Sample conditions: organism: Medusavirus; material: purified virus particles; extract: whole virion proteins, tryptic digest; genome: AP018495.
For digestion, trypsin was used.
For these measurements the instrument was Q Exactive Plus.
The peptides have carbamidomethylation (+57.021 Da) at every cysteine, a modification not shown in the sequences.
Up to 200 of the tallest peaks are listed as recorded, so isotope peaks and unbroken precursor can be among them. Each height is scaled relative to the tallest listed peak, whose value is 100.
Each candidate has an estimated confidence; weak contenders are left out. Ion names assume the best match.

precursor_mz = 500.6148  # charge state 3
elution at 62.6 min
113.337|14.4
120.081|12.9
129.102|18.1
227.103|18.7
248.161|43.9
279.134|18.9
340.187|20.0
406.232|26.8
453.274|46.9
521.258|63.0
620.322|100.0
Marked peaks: y2 +TK (248.161); y4 +SA (406.232); y5 +D (521.258); y6 +V (620.322); b3 +IPE (340.187); b4 +L (453.274); y1-H2O (129.102); int(PE) (227.103)
Leading candidate: IPELLASGVVDSATK [fairly confident, 90%]
Calculated mass: 1498.8243 Da; Mass error: -1.1 ppm; Intensity explained: 88%; Bond coverage: 6 of 14; Neutral mass: 1498.823 Da